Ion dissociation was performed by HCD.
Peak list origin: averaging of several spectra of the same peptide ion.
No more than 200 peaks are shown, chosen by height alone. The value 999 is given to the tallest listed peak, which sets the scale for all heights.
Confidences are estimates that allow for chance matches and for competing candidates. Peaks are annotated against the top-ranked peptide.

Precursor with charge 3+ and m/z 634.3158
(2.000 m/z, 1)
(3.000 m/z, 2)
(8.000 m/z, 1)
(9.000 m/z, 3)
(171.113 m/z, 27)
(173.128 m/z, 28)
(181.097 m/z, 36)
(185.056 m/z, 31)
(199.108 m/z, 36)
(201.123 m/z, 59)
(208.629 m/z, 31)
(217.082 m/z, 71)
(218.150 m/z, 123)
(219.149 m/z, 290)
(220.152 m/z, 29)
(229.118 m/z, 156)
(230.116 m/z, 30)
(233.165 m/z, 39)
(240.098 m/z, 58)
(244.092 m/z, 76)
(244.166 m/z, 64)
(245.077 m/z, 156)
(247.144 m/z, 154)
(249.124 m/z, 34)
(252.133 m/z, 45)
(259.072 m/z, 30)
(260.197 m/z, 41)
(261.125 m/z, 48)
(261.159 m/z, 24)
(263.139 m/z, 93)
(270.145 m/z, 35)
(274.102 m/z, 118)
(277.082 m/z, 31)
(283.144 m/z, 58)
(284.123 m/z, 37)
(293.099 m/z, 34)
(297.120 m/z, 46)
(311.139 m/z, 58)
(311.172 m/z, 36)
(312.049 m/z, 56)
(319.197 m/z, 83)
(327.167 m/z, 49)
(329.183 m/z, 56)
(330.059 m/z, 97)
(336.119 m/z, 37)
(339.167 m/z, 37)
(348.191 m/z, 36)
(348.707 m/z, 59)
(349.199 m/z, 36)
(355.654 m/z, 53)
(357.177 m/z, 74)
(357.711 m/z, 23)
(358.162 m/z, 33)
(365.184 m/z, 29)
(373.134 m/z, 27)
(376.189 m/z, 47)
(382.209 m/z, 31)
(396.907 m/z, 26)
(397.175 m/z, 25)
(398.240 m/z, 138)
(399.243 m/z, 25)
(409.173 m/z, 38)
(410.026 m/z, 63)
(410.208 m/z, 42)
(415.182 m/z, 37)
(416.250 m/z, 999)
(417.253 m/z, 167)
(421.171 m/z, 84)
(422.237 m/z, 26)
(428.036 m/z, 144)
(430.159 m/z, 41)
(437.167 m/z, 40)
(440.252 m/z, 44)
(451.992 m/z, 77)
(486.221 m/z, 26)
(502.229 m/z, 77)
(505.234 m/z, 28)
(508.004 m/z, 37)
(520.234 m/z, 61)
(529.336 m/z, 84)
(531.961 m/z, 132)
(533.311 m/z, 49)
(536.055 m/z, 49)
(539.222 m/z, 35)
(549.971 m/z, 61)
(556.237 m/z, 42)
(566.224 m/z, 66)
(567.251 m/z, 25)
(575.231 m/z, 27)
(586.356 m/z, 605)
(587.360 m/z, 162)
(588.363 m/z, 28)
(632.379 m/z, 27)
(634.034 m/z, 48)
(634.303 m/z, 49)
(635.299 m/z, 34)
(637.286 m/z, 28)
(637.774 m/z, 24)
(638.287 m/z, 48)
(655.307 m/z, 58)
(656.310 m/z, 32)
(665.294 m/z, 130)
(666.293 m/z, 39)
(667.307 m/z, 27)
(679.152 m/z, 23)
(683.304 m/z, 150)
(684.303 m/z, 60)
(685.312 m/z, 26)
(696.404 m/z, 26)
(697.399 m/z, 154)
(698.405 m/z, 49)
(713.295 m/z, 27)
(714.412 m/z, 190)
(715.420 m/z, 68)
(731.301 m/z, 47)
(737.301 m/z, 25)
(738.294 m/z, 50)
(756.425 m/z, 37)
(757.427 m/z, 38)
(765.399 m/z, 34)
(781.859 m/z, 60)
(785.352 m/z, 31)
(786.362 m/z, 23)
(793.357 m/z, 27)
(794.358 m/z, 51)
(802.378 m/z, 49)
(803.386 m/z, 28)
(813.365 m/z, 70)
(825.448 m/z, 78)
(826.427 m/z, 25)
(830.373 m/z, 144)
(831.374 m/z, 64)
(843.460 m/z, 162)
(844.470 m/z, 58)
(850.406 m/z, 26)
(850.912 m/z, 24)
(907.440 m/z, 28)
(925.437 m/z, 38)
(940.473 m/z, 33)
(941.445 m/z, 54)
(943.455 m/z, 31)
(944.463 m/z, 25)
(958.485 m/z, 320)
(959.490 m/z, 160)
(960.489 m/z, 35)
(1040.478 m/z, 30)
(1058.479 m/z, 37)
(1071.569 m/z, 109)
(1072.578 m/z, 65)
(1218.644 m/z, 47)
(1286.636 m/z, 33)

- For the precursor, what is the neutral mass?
  Take the m/z, subtract 1.00728, multiply what remains by 3, and you get 1899.926 Da.

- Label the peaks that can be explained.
  218.15 (y2 +AK) | 319.20 (y3 +T) | 416.25 (y4 +P) | 208.63 (y4++) | 529.34 (y5 +L) | 586.36 (y6 +G) | 714.41 (y7 +Q) | 357.71 (y7++) | 843.46 (y8 +E) | 958.49 (y9 +D) | 1071.57 (y10 +L) | 1218.64 (y11 +F) | 247.14 (b2 +VF) | 348.19 (b3 +T) | 683.30 (b6 +GDY) | 830.37 (b7 +F) | 943.46 (b8 +L) | 1058.48 (b9 +D) | 201.12 (y2-NH3) | 398.24 (y4-H2O) | 696.40 (y7-H2O) | 348.71 (y7-H2O++) | 349.20 (y7-NH3++) | 825.45 (y8-H2O) | 826.43 (y8-NH3) | 940.47 (y9-H2O) | 502.23 (b5-H2O) | 665.29 (b6-H2O) | 1040.48 (b9-H2O) | 219.15 (a2) | 655.31 (a6) | 802.38 (a7) | 171.11 (int(GL)) | 181.10 (int(PT-H2O)) | 199.11 (int(PT)) | 217.08 (int(DE-CO)) | 229.12 (int(LD)) | 233.17 (int(FL-CO)) | 245.08 (int(DE)) | 249.12 (int(FT)) | 252.13 (int(PTA-H2O)) | 261.16 (int(FL)) | 270.15 (int(PTA)) | 274.10 (int(TGD)) | 283.14 (int(YF-CO)) | 311.14 (int(YF)) | 336.12 (int(GDY)) | 358.16 (int(LDE)) | 373.13 (int(DEQ)) | 376.19 (int(FLD)) | 421.17 (int(FTGD)) | 430.16 (int(DEQG)) | 437.17 (int(TGDY)) | 486.22 (int(LDEQ)) | 505.23 (int(FLDE)) | 220.15 (a2 13C) | 399.24 (y4-H2O 13C) | 417.25 (y4 13C) | 587.36 (y6 13C) | 588.36 (y6 13C2) | 656.31 (a6 13C) | 666.29 (b6-H2O 13C) | 667.31 (b6-H2O 13C2) | 684.30 (b6 13C) | 685.31 (b6 13C2) | 715.42 (y7 13C) | 803.39 (a7 13C) | 831.37 (b7 13C) | 844.47 (y8 13C) | 944.46 (b8 13C) | 959.49 (y9 13C) | 960.49 (y9 13C2) | 1072.58 (y10 13C)

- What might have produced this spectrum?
  1. VFTGDYFLDEQGLPTAK (0.99)